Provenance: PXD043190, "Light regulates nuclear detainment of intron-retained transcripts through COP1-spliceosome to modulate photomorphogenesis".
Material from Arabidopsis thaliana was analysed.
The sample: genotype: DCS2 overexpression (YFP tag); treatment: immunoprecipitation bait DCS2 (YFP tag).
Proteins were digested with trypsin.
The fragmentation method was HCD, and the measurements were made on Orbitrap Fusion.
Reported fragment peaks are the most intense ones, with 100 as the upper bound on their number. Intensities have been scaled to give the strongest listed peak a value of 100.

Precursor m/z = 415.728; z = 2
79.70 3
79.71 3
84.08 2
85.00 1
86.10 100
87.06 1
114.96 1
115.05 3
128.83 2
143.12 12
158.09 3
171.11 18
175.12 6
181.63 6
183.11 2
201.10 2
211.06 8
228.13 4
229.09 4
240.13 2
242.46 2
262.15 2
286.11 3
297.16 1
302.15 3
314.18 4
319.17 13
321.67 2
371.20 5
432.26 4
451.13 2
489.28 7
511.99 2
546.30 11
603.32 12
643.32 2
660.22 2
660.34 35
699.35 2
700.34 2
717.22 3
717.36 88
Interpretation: LGGGGGLGSR
ID confidence: 99%
Mods: none
Elemental formula: C33H59N13O12
Calculated mass: 829.4406 Da
Cleavages seen: 9 of 9
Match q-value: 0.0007
Peptide ends: one end was not made by the enzyme
Stretches of unproven order: none
Peak annotations: 175.12 = y(1), 262.15 = y(2), 319.17 = y(3), 432.26 = y(4), 489.28 = y(5), 546.30 = y(6), 603.32 = y(7), 660.34 = y(8), 717.36 = y(9), 171.11 = b(2), 228.13 = b(3), 158.09 = y(1)-NH3, 302.15 = y(3)-NH3, 643.32 = y(8)-NH3, 321.67 = y(8)-H2O 2+, 699.35 = y(9)-H2O, 700.34 = y(9)-NH3, 143.12 = a(2), 87.06 = int GG-CO, 115.05 = int GG, 229.09 = int GGGG, 86.10 = Imm-L/I